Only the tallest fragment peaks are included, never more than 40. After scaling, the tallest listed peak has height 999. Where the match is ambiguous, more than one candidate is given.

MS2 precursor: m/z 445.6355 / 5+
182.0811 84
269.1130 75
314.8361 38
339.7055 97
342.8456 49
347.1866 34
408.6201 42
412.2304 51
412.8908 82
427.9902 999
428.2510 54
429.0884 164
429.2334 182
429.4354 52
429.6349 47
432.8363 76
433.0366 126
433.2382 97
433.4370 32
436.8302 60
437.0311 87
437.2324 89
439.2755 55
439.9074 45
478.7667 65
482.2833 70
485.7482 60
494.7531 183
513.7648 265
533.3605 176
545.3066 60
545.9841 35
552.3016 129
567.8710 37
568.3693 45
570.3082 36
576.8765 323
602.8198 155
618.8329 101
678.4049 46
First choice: GRRM[Oxidation]AEIGTPIHDRVTRGW
Match confidence: about even
Next best: n/a
Explained peaks: 342.8456: y8³⁺; 412.8908: y10³⁺; 432.8363: p-CH4SO⁵⁺; 433.0366: p-CH4SO⁵⁺ M+1; 433.2382: p-CH4SO⁵⁺ M+2; 433.4370: p-CH4SO⁵⁺ M+3; 485.7482: b9-H2O²⁺; 494.7531: b9²⁺; 513.7648: y8²⁺; 570.3082: y9²⁺; 618.8329: y10²⁺

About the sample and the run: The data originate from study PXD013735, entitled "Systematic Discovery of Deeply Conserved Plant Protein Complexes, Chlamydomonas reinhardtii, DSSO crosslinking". Taxonomy: Chlamydomonas reinhardtii. Conditions of this sample: run type: fraction series; strain: UTEX 90; material: whole-cell native extract; treatment: DSSO crosslinking (0.5 mM, 1 hour); extract: size exclusion chromatography fraction of native extract; fraction: SEC fraction 14. The proteins underwent chymotrypsin digestion. The instrument was Orbitrap Fusion Lumos, and the fragmentation method was CID.